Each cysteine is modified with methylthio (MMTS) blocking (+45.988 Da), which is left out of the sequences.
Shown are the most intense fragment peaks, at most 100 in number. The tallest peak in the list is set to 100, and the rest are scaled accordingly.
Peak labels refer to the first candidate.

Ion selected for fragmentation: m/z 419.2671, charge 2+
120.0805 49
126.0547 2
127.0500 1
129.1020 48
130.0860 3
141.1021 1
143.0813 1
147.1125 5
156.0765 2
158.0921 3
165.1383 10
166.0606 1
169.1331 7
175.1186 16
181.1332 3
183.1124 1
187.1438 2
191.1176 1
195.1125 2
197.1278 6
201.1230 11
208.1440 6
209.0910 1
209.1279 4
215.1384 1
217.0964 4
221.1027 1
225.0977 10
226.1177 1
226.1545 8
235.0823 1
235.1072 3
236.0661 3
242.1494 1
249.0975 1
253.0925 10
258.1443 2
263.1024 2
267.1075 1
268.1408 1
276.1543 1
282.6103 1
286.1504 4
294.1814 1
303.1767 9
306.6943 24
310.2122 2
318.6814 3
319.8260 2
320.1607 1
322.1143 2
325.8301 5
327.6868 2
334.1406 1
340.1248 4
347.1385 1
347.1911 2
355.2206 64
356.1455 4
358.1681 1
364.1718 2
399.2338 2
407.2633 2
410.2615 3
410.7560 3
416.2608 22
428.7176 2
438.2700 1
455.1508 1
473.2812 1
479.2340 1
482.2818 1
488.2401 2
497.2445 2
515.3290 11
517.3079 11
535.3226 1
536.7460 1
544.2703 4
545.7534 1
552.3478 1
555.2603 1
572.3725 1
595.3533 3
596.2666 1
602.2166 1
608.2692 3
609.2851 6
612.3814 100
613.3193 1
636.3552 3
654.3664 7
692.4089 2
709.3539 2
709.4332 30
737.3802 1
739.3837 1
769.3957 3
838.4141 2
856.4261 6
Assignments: 612.3814: y6, 355.2206: y7++, 709.4332: y7, 306.6943: y6++, 416.2608: y4, 175.1186: y1, 515.3290: y5, 303.1767: y3, 226.1545: b2, 169.1331: int(PV-CO), 197.1278: int(PV), 208.1440: b2-H2O, 209.1279: b2-NH3, 286.1504: y3-NH3, 410.2615: precursor-H2O++, 595.3533: y6-NH3, 410.7560: precursor-NH3++, 158.0921: y1-NH3, 399.2338: y4-NH3, 692.4089: y7-NH3, 310.2122: int(PVL), 195.1125: int(PP), 407.2633: int(PPVL), 242.1494: int(LGA), 294.1814: int(PPV), 535.3226: int(PPVLGA), 438.2700: int(PVLGA)
What it could be:
- KPPVLGAR | 0.99
Mods: none; Calculated mass: 836.5232 Da; Bonds covered: 6 of 7; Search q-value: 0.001; From protein: Arf-GAP domain-containing protein (AXG93_2515s1440, A0A176W7T4); Taxon: Marchantia polymorpha; Measured neutral mass: 836.520 Da; Residues the ladder does not order: G6-A7

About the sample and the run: The sample comes from Marchantia polymorpha. The digest was prepared with trypsin. The peptide ions were fragmented by HCD; the mass spectrometer was Orbitrap Exploris 480.